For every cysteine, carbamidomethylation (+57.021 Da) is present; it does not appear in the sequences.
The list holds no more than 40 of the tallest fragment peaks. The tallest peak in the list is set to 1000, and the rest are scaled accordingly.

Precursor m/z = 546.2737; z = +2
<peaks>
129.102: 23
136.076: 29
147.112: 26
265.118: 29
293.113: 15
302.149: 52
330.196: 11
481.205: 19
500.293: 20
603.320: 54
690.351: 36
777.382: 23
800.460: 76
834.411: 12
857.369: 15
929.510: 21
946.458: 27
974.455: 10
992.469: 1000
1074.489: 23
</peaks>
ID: not identified
Observed mass: 1090.533 Da

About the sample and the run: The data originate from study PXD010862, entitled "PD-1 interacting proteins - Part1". Sample source (organism): Mus musculus. Recorded for this sample: material: CD4+ effector T cells; extract: Strep-Tactin affinity purification of PD-1 complexes. The digesting enzyme was trypsin. For these measurements the instrument was Orbitrap Fusion Lumos. Multiply charged fragments may be listed at their singly charged m/z, since the data were charge-deconvoluted.